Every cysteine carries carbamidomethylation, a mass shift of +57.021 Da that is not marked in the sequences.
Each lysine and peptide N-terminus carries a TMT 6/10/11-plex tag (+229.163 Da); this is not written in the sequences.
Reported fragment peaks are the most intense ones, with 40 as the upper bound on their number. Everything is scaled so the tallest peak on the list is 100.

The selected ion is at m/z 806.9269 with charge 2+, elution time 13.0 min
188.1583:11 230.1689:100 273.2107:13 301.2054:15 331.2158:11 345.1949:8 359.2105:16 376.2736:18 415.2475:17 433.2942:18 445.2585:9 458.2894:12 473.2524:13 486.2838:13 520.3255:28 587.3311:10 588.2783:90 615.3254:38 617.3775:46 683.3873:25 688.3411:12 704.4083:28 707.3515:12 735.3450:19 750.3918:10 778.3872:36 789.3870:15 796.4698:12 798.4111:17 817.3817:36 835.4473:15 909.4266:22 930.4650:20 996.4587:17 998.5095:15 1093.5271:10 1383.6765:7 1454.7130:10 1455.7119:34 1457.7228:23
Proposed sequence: ENTNEIYSGK
Certainty: 0.99
Elemental formula: C64[13C]8H115N15[15N]2O24; Calculated monoisotopic mass: 1611.8510 Da; Error: -7.3 ppm; Intensity explained: 41%; Bonds covered: 8 of 9; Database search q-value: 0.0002; Order not shown by the fragments: T3-N4
Matched peaks: 230.1689 (tag ion); 331.2158 (a1); 359.2105 (b1); 376.2736 (y1); 433.2942 (y2); 445.2585 (a2); 473.2524 (b2); 520.3255 (y3); 683.3873 (y4); 688.3411 (b4); 789.3870 (a5); 796.4698 (y5); 798.4111 (p-17^2); 817.3817 (b5); 930.4650 (b6); 1093.5271 (b7)

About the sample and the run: Cleavage enzyme: trypsin. Fragmentation by HCD.